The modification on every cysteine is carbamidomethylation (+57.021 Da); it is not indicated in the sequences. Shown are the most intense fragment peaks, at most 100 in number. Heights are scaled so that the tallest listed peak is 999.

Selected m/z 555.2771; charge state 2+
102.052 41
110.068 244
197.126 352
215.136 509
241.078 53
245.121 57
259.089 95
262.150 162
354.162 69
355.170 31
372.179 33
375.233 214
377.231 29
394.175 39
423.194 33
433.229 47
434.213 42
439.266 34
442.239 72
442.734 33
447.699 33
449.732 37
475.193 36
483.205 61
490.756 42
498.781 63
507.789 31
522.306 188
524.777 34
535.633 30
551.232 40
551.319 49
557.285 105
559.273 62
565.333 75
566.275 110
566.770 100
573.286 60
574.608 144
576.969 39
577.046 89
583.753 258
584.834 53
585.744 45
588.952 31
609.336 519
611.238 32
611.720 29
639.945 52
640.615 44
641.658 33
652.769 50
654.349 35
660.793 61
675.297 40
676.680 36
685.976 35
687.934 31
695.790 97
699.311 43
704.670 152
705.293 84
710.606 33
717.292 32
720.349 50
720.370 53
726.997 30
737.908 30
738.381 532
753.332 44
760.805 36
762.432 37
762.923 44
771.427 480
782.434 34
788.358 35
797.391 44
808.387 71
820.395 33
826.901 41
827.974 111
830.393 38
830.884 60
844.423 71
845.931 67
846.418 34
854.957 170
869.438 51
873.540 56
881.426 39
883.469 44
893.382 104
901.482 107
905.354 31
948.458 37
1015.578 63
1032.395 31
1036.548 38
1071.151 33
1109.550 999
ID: ELEESFISR
Posterior probability: 99%
Next best: none
Calculated mass: 1108.5401 Da
Explained intensity: 38%
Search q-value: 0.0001
Neutral mass: 1108.540 Da
What each peak is: y2 262.150 | y3 375.233 | y4 522.306 | y5 609.336 | y6 738.381 | y7^2 434.213 | y8^2 490.756 | b3 372.179 | y2-17 245.121 | y6-18 720.370 | b3-18 354.162 | b4-18 483.205 | b7-18 830.393 | a2 215.136 | p 1109.550

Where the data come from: In terms of species, the sample is from Cuniculiplasma divulgatum. Cells bead-beaten in ammonium bicarbonate with protease inhibitors; RapiGest denaturation, DTT/iodoacetamide, overnight trypsin digestion; glycophosphorylase B standard spiked; nanoACQUITY UPLC with SYNAPT G2-Si label-free quantification. Experimental condition: strain: S5 (JCM 30642T); material: cells; medium: modified DSMZ medium 88. The proteins were cleaved with trypsin.